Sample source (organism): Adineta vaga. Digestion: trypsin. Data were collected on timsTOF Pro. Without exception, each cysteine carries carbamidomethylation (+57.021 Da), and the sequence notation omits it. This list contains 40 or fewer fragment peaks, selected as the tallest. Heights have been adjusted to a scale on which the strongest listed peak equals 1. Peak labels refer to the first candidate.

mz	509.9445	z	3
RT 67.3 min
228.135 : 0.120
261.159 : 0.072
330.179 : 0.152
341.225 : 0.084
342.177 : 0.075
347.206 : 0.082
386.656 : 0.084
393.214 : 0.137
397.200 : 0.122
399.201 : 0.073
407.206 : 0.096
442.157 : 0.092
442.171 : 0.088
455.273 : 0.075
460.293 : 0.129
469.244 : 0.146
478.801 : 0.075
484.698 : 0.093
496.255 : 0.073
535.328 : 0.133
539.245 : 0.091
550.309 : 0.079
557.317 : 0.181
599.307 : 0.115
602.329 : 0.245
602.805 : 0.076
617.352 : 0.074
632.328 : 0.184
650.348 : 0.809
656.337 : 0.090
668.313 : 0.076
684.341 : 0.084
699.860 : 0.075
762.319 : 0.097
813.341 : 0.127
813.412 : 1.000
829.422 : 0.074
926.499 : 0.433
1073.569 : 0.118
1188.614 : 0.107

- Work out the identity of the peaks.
  y6 at 813.412; y5 at 650.348; y7 at 926.499; b5 at 602.329; y5-H2O at 632.328; y4 at 535.328; b2 at 228.135; y8 at 1073.569; y6 2+ at 407.206; b3 at 341.225; internal NLN at 342.177; internal FL at 261.159

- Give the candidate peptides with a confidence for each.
  LNLNFLYDYKPK
Confidence in the match: firm
Competing matches: none

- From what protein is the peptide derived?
  Elongator complex protein 1 (EDS130_LOCUS13169, A0A815Q068, Adineta ricciae), residues 688 to 699 (not unique: other genes encoding it, 8).

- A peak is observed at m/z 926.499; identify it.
  At m/z 926.499: y7, corresponding to the last 7 residues (LYDYKPK), charge 1+.

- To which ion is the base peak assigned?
  m/z 813.412 is identified as y6, representing the last 6 residues (YDYKPK), charge 1+.

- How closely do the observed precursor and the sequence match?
  The computed m/z is 509.9450; the error is therefore -1.1 ppm.